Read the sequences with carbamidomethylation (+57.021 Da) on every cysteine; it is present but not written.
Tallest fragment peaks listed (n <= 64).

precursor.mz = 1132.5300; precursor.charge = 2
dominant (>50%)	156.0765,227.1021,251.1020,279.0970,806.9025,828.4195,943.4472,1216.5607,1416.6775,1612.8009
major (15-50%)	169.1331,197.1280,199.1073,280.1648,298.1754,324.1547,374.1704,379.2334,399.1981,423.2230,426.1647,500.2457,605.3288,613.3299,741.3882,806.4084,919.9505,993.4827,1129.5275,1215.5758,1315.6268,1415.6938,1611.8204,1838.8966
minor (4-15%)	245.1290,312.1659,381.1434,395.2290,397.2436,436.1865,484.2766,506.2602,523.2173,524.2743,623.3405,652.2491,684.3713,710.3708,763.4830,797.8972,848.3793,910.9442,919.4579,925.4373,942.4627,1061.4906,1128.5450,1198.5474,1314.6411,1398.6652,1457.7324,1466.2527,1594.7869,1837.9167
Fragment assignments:
- 1216.5607: y12+
- 279.0970: b2+
- 227.1021: internal-PE
- 943.4472: y10+
- 1612.8009: y16+
- 251.1020: a2+
- 1416.6775: y14+
- 828.4195: y9+
- 806.9025: y16++
- 156.0765: y1+
- 423.2230: internal-PEPV
- 919.9505: y18++
- 1129.5275: y11+
- 1315.6268: y13+
- 500.2457: y5+
- 426.1647: b3+
- 1838.8966: y18+
- 199.1073: internal-PE-CO
- 741.3882: y8+
- 298.1754: internal-PVT
- 399.1981: y4+
- 324.1547: internal-PEP
- 374.1704: internal-FPE
- 280.1648: internal-PVT-H2O
- 169.1331: internal-PV-CO
- 993.4827: y19++
- 197.1280: internal-PV
- 613.3299: y6+
- 397.2436: internal-PVTV
- 312.1659: y3+
- 524.2743: internal-PEPVT
- 623.3405: internal-PEPVTV
- 1198.5474: y12-H2O+
- 797.8972: y16-H2O++
- 523.2173: b4+
- 1594.7869: y16-H2O+
- 910.9442: y18-H2O++
- 484.2766: internal-PVTVS
- 848.3793: b7+
- 925.4373: y10-H2O+
- 245.1290: internal-FP
- 1398.6652: y14-H2O+
- 684.3713: y7+
Suggested sequence: DYFPEPVTVSWN[Deamidated]SGALTSGVH
How sure: confident
Monoisotopic mass: 2263.0433 Da
Mass error: +0.9 ppm
Share of listed intensity explained: 83%
Neutral mass: 2263.045 Da
Order taken from the database: D1-Y2, P6-V7, G19-V20

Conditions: This sample is of Homo sapiens origin. Recorded for this sample: material: serum antibodies; clinical group: pemphigus; extract: desmoglein affinity-purified (bound) fraction; method: LC-MS/MS, Q Exactive Plus. MS2 fragmentation method: HCD.